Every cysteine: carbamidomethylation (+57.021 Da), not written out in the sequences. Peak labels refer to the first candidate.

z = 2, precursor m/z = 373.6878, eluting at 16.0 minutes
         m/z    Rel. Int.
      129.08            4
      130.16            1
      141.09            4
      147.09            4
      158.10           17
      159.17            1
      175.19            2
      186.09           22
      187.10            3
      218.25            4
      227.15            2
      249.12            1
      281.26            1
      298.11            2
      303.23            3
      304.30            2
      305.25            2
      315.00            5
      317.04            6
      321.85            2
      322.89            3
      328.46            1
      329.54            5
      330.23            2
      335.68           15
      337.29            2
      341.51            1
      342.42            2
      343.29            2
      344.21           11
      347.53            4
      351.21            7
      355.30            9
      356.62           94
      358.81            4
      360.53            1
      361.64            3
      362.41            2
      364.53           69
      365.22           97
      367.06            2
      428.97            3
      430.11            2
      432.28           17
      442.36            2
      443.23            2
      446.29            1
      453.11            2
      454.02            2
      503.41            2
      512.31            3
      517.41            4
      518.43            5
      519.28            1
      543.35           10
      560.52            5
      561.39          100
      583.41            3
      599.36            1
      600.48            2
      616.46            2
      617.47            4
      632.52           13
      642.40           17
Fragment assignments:
  129.08 y1-H2O+
  147.09 y1+
  158.10 a2+
  186.09 b2+
  218.25 y2+
  364.53 prec-H2O++
  432.28 y4+
  512.31 b5-NH3+
  543.35 y5-H2O+
  561.39 y5+
  583.41 b6-NH3+
  600.48 b6+
  632.52 y6+
What it could be:
#1 NAEDVAK 99%
Mods: none; Molecular formula: C30H51N9O13; Error: +0.6 ppm; Explained intensity: 42%; Organism: Staphylococcus aureus; Measured neutral mass: 745.361 Da

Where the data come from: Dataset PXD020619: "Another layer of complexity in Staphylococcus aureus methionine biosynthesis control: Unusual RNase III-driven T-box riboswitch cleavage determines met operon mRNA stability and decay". The sample analysed here came from Staphylococcus aureus subsp. aureus str. Newman. Proteolysis was carried out with trypsin. The technique used to fragment the peptides was CID. Fragment m/z values are accurate only to about 0.5.